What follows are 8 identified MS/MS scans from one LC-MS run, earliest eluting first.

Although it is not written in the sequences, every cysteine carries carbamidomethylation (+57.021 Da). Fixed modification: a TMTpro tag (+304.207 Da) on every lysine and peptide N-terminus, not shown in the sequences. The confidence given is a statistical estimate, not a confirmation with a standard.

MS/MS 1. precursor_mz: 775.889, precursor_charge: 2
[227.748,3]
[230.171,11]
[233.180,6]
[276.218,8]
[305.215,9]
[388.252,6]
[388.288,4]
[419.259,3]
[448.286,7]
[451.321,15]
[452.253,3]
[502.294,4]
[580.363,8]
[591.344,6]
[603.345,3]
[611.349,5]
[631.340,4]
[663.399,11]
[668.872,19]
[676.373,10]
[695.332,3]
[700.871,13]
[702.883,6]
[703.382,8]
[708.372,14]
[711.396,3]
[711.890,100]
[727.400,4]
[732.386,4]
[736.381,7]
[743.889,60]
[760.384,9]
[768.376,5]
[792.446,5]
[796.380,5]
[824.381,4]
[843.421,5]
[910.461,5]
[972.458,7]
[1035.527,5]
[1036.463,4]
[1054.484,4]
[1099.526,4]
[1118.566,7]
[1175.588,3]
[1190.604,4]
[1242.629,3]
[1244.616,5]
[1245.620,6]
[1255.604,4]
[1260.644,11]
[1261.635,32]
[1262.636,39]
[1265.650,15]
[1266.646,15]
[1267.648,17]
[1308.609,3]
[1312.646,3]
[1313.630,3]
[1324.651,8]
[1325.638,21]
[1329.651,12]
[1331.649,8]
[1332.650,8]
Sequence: M(ox)NEEM(ox)EK - 0.90
Calculated monoisotopic mass: 1549.7613 Da; Backbone bonds with an ion: 5 of 6
Peak annotations:
| m/z | ion |
|---|---|
| 743.889 | prec-CH4SO++ |
| 451.321 | y1+ |
| 663.399 | y3-CH4SO+ |
| 305.215 | whole tag |
| 760.384 | b4-CH4SO+ |
| 580.363 | y2+ |
| 792.446 | y4-CH4SO+ |
| 1035.527 | y6-CH4SO+ |
| 796.380 | a4+ |
| 824.381 | b4+ |
| 502.294 | b2-CH4SO+ |
| 631.340 | b3-CH4SO+ |
| 1036.463 | b6-CH4SO+ |
| 1099.526 | y6+ |
| 727.400 | y3+ |
| 452.253 | b1+ |
| 695.332 | b3+ |

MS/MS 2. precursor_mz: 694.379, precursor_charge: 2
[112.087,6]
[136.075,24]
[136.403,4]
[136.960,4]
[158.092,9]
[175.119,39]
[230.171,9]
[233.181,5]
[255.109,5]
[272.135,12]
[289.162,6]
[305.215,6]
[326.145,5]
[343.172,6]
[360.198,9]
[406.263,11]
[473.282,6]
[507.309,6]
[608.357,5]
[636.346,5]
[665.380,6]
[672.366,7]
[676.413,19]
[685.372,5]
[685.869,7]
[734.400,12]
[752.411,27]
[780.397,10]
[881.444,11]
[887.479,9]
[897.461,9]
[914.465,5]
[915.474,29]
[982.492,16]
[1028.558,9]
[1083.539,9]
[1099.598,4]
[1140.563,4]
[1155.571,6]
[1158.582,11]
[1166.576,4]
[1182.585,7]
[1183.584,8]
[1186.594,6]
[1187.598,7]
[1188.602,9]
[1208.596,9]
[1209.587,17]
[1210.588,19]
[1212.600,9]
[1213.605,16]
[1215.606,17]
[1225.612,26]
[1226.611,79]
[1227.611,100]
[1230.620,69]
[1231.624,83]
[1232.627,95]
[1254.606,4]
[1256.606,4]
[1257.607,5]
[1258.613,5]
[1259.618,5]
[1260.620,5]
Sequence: TTTGSYIANR - 0.99
Calculated monoisotopic mass: 1386.7428 Da; Backbone bonds with an ion: 9 of 9
Peak annotations:
| m/z | ion |
|---|---|
| 175.119 | y1+ |
| 915.474 | b6+ |
| 752.411 | b5+ |
| 136.075 | Y immonium |
| 982.492 | y9+ |
| 272.135 | y2-NH3+ |
| 734.400 | b5-H2O+ |
| 881.444 | y8+ |
| 406.263 | b1+ |
| 780.397 | y7+ |
| 1028.558 | b7+ |
| 887.479 | a6+ |
| 360.198 | y3+ |
| 158.092 | y1-NH3+ |
| 897.461 | b6-H2O+ |
| 685.869 | prec-NH3++ |
| 305.215 | whole tag |
| 343.172 | y3-NH3+ |
| 665.380 | b4+ |
| 473.282 | y4+ |
| 289.162 | y2+ |
| 112.087 | R-NH3 immonium |
| 507.309 | b2+ |
| 636.346 | y5+ |
| 685.372 | prec-H2O++ |
| 608.357 | b3+ |
| 1099.598 | b8+ |

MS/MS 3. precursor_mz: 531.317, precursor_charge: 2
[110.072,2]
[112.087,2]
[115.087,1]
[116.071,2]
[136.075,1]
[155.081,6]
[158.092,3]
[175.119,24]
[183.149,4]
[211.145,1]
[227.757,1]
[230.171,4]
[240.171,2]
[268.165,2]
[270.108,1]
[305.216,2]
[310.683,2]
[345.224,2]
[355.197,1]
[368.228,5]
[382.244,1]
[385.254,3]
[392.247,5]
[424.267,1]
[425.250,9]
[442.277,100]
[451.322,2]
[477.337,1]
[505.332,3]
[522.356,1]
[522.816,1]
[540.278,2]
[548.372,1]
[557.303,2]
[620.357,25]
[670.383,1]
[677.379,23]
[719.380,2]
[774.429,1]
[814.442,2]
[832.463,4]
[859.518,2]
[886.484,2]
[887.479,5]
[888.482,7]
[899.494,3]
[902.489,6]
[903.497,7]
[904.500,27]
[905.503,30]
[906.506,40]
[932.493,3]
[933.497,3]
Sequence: SIDGPIR - 0.99
Calculated monoisotopic mass: 1060.6201 Da; Backbone bonds with an ion: 6 of 6
Peak annotations:
| m/z | ion |
|---|---|
| 442.277 | y4+ |
| 620.357 | b3+ |
| 175.119 | y1+ |
| 677.379 | b4+ |
| 425.250 | y4-NH3+ |
| 155.081 | int GP |
| 392.247 | b1+ |
| 368.228 | y3-NH3+ |
| 183.149 | int PI-CO |
| 158.092 | y1-NH3+ |
| 505.332 | b2+ |
| 385.254 | y3+ |
| 540.278 | y5-NH3+ |
| 305.216 | whole tag |
| 268.165 | int GPI |
| 112.087 | R-NH3 immonium |
| 557.303 | y5+ |
| 424.267 | y4-H2O+ |
| 670.383 | y6+ |
| 211.145 | int PI |
| 477.337 | a2+ |
| 270.108 | int DGP |
| 774.429 | b5+ |

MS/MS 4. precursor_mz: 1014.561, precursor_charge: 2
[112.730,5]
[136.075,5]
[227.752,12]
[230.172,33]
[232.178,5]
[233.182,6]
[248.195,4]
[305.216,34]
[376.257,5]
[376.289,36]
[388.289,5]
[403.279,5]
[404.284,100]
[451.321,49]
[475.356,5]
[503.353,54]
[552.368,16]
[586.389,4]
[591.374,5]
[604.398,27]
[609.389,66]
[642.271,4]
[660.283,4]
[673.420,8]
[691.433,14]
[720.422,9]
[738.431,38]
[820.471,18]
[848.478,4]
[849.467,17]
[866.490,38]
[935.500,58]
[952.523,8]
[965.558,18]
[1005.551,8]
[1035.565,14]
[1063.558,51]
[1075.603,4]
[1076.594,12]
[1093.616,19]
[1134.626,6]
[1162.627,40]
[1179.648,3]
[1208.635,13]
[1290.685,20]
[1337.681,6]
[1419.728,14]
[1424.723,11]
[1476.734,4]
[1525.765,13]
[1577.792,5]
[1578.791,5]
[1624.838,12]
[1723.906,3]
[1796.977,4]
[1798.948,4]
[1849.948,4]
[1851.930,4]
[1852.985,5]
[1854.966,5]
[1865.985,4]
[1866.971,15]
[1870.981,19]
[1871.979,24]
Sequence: VVTSEDQVQEGTK - 0.99
Calculated monoisotopic mass: 2027.1032 Da; Backbone bonds with an ion: 12 of 12
Peak annotations:
| m/z | ion |
|---|---|
| 404.284 | b1+ |
| 609.389 | y3+ |
| 935.500 | b6+ |
| 503.353 | b2+ |
| 1063.558 | b7+ |
| 451.321 | y1+ |
| 1162.627 | b8+ |
| 866.490 | y5+ |
| 738.431 | y4+ |
| 376.289 | a1+ |
| 305.216 | whole tag |
| 604.398 | b3+ |
| 1290.685 | b9+ |
| 1093.616 | y7+ |
| 965.558 | y6+ |
| 820.471 | b5+ |
| 849.467 | y5-NH3+ |
| 552.368 | y2+ |
| 1419.728 | b10+ |
| 691.433 | b4+ |
| 1035.565 | a7+ |
| 1208.635 | y8+ |
| 1525.765 | y11+ |
| 1624.838 | y12+ |
| 1076.594 | y7-NH3+ |
| 1424.723 | y10+ |
| 720.422 | y4-H2O+ |
| 673.420 | b4-H2O+ |
| 1005.551 | prec-H2O++ |
| 1134.626 | a8+ |
| 1337.681 | y9+ |
| 1578.791 | b12+ M+1 |
| 475.356 | a2+ |
| 1577.792 | b12+ |
| 591.374 | y3-H2O+ |
| 848.478 | y5-H2O+ |
| 586.389 | b3-H2O+ |
| 1075.603 | y7-H2O+ |

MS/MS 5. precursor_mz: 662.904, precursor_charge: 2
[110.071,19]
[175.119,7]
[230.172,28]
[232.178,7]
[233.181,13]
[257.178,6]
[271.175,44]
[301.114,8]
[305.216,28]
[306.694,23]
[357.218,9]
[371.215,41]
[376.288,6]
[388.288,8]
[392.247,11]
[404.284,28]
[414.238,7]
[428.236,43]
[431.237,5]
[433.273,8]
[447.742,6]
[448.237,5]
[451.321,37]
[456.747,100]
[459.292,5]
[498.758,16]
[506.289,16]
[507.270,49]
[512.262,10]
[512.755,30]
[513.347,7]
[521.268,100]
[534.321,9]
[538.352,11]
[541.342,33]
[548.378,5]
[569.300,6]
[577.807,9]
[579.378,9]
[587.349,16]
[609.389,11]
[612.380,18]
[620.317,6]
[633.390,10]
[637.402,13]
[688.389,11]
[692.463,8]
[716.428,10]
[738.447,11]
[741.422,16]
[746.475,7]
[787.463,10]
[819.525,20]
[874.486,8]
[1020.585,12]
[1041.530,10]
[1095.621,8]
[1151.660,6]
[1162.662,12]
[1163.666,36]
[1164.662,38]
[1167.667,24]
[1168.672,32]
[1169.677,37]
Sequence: SNPLASK - 0.90
Calculated monoisotopic mass: 1323.8007 Da; Backbone bonds with an ion: 5 of 6
Peak annotations:
| m/z | ion |
|---|---|
| 451.321 | y1+ |
| 305.216 | whole tag |
| 819.525 | y5+ |
| 506.289 | b2+ |
| 538.352 | y2+ |
| 609.389 | y3+ |
| 392.247 | b1+ |
| 787.463 | b5+ |
| 716.428 | b4+ |

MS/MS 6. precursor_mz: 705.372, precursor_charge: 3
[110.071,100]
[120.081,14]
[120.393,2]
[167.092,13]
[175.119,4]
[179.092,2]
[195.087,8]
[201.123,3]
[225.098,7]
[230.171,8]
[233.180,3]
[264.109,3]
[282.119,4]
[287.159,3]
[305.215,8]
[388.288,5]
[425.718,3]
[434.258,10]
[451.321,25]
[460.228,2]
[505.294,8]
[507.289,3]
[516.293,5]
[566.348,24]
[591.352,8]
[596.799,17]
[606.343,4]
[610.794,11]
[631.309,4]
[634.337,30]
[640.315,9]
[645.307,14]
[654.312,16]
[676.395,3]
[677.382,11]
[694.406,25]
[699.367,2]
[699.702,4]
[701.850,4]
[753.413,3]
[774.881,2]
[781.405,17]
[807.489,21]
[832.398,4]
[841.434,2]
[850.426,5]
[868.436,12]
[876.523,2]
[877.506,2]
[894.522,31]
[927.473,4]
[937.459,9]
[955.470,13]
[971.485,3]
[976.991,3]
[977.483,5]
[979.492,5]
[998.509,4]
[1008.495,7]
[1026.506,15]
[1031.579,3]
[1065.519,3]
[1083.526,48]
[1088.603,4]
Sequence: EAEFSSAGHSLQDK - 0.99
Calculated monoisotopic mass: 2113.0937 Da; Backbone bonds with an ion: 13 of 13
Peak annotations:
| m/z | ion |
|---|---|
| 110.071 | H immonium |
| 1083.526 | b8+ |
| 894.522 | y5+ |
| 634.337 | b3+ |
| 694.406 | y3+ |
| 451.321 | y1+ |
| 566.348 | y2+ |
| 807.489 | y4+ |
| 781.405 | b4+ |
| 654.312 | b10++ |
| 1026.506 | b7+ |
| 120.081 | F immonium |
| 645.307 | b10-H2O++ |
| 955.470 | b6+ |
| 167.092 | int GH-CO |
| 868.436 | b5+ |
| 677.382 | y3-NH3+ |
| 610.794 | b9++ |
| 434.258 | b1+ |
| 937.459 | b6-H2O+ |
| 305.215 | whole tag |
| 195.087 | int GH |
| 505.294 | b2+ |
| 225.098 | int HS |
| 1008.495 | b7-H2O+ |
| 516.293 | y6++ |
| 850.426 | b5-H2O+ |
| 282.119 | int GHS |
| 1088.603 | y7+ |
| 927.473 | a6+ |
| 699.702 | prec-NH3+++ |
| 832.398 | b13++ |
| 701.850 | b11-H2O++ |
| 998.509 | a7+ |
| 606.343 | a3+ |
| 753.413 | a4+ |
| 676.395 | y3-H2O+ |
| 1031.579 | y6+ |
| 1065.519 | b8-H2O+ |
| 201.123 | int SL |
| 507.289 | y6-H2O++ |
| 264.109 | int GHS-H2O |
| 699.367 | prec-H2O+++ |
| 774.881 | b12++ |

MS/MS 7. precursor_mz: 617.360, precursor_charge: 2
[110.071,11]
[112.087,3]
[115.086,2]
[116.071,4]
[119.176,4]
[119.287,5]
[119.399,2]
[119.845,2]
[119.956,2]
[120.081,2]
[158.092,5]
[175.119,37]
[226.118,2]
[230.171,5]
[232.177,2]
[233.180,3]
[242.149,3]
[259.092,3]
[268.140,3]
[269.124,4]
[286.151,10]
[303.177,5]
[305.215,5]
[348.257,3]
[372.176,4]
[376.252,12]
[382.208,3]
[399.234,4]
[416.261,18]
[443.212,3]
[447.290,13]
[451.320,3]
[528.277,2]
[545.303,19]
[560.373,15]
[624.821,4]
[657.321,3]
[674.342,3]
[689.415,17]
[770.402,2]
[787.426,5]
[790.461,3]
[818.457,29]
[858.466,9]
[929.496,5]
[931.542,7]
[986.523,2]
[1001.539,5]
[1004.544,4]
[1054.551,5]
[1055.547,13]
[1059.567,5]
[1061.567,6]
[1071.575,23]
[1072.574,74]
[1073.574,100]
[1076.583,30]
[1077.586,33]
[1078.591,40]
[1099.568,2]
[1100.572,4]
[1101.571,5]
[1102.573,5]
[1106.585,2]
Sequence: AALEELQR - 0.99
Calculated monoisotopic mass: 1232.7049 Da; Backbone bonds with an ion: 7 of 7
Peak annotations:
| m/z | ion |
|---|---|
| 175.119 | y1+ |
| 818.457 | b5+ |
| 545.303 | y4+ |
| 416.261 | y3+ |
| 689.415 | b4+ |
| 560.373 | b3+ |
| 447.290 | b2+ |
| 376.252 | b1+ |
| 286.151 | y2-NH3+ |
| 858.466 | y7+ |
| 931.542 | b6+ |
| 305.215 | whole tag |
| 787.426 | y6+ |
| 158.092 | y1-NH3+ |
| 303.177 | y2+ |
| 399.234 | y3-NH3+ |
| 372.176 | int LEE |
| 112.087 | R-NH3 immonium |
| 790.461 | a5+ |
| 348.257 | a1+ |
| 443.212 | int ALEE |
| 674.342 | y5+ |
| 657.321 | y5-NH3+ |
| 770.402 | y6-NH3+ |
| 528.277 | y4-NH3+ |

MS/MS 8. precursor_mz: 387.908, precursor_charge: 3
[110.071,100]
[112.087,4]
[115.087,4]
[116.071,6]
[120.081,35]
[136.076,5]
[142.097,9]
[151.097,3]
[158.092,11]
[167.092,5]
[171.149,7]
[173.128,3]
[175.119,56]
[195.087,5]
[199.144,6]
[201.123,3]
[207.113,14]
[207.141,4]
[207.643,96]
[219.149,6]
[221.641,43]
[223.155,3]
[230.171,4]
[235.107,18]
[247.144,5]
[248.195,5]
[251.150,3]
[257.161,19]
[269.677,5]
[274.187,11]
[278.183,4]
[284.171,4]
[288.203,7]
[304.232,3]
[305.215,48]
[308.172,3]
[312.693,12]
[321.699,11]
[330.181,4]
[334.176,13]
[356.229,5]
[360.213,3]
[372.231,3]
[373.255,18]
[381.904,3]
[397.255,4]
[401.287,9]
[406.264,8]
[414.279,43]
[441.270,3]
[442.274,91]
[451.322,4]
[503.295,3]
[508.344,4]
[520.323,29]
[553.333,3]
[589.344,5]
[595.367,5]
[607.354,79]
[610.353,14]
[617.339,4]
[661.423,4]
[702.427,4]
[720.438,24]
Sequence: HLSFVVR - 0.99
Calculated monoisotopic mass: 1160.6991 Da; Backbone bonds with an ion: 6 of 6
Peak annotations:
| m/z | ion |
|---|---|
| 110.071 | H immonium |
| 442.274 | b1+ |
| 607.354 | y5+ |
| 175.119 | y1+ |
| 305.215 | whole tag |
| 221.641 | b1++ |
| 414.279 | a1+ |
| 120.081 | F immonium |
| 520.323 | y4+ |
| 720.438 | y6+ |
| 257.161 | y2-NH3+ |
| 373.255 | y3+ |
| 235.107 | int SF |
| 207.113 | int SF-CO |
| 334.176 | int SFV |
| 312.693 | b3-H2O++ |
| 321.699 | b3++ |
| 274.187 | y2+ |
| 158.092 | y1-NH3+ |
| 171.149 | int VV-CO |
| 219.149 | int FV-CO |
| 199.144 | int VV |
| 589.344 | y5-H2O+ |
| 247.144 | int FV |
| 356.229 | y3-NH3+ |
| 278.183 | b2++ |
| 112.087 | R-NH3 immonium |
| 702.427 | y6-H2O+ |
| 173.128 | int LS-CO |
| 201.123 | int LS |
| 503.295 | y4-NH3+ |
| 381.904 | prec-H2O+++ |

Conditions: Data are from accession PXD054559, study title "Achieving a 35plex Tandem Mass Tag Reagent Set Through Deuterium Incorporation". The sample under study is from Homo sapiens. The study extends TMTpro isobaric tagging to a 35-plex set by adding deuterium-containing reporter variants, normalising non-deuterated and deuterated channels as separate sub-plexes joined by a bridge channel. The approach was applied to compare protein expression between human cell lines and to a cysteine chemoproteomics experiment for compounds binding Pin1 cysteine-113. Experimental condition: material: cells. The peptides result from digestion with trypsin. The experiment used HCD for fragmentation.